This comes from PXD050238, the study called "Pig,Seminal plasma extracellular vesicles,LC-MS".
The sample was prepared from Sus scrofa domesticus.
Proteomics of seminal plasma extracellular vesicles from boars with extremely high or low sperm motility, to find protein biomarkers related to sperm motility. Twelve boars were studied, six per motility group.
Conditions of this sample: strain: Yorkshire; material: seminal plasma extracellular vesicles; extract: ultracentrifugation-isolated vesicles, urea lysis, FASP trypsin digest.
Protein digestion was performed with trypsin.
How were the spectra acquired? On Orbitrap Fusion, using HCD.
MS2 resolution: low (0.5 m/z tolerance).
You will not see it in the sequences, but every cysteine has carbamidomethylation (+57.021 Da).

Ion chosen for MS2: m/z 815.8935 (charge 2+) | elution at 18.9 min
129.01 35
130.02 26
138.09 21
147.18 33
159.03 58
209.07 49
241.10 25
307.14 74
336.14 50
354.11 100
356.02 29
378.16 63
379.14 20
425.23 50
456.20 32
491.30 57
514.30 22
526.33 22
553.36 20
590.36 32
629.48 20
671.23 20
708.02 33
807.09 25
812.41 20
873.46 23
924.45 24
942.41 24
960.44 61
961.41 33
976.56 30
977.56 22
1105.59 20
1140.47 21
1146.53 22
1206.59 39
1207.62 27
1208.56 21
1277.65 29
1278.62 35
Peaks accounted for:
| m/z | ion |
|---|---|
| 147.18 | y1 |
| 307.14 | y2 |
| 336.14 | b3-H2O |
| 354.11 | b3 |
| 378.16 | y3 |
| 379.14 | y3 13C |
| 425.23 | b4 |
| 491.30 | y4 |
| 526.33 | b5 |
| 553.36 | y10++ |
| 590.36 | y5 |
| 708.02 | y13++ |
| 807.09 | prec-H2O++ |
| 924.45 | b9-H2O |
| 942.41 | b9 |
| 976.56 | y9 |
| 977.56 | y9 13C |
| 1105.59 | y10 |
| 1140.47 | b11 |
| 1206.59 | y11 |
| 1207.62 | y11 13C |
| 1277.65 | y12 |
Ranked matches:
- SEHATEGETVVLACK: 99%
Modified residues: only the fixed ones
Formula: C67H111N19O26S
Monoisotopic mass: 1629.7668 Da
Bond coverage: 11 of 14
Protein: Basigin (BSG, A0A0B8RT65)
Location: 113-127
Taxon: Sus scrofa